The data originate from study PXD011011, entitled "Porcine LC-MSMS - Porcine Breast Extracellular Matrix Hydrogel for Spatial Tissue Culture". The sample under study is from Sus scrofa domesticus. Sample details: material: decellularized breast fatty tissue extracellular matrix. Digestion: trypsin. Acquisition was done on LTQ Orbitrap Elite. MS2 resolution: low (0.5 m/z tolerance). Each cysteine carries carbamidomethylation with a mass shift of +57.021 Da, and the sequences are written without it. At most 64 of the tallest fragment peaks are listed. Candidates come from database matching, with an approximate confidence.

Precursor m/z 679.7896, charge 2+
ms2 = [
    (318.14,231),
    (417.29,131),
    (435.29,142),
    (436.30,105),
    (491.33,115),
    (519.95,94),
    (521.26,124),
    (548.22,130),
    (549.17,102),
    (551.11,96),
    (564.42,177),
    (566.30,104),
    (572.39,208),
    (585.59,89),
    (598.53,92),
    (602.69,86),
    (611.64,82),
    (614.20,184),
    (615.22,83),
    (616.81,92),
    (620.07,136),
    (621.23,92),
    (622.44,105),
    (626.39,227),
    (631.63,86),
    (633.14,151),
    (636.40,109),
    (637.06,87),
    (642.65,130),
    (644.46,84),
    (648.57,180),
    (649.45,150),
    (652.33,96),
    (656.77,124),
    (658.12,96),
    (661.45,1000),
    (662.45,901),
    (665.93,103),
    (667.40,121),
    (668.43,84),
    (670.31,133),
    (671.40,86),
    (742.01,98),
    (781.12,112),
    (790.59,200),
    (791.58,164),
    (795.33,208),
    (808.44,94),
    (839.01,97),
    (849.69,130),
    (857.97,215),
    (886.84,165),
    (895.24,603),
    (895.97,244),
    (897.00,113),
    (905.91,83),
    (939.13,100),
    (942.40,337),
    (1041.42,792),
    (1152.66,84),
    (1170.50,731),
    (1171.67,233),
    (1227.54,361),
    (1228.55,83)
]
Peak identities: 318.14 (y3), 417.29 (y4), 564.42 (y5), 808.44 (y7), 795.33 (b7), 942.40 (b8), 1041.42 (b9), 1170.50 (b10), 1227.54 (b11), 652.33 (a6), 1171.67 (b10 M+1), 1228.55 (b11 M+1)
Peptide: DQGSYEDFVEGL (0.99)
Elemental formula: C59H83N13O24
Precursor error: -2.0 ppm
Bonds covered: 6 of 11
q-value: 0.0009
Precursor neutral mass: 1357.565 Da
Cleavage: one end was not made by the enzyme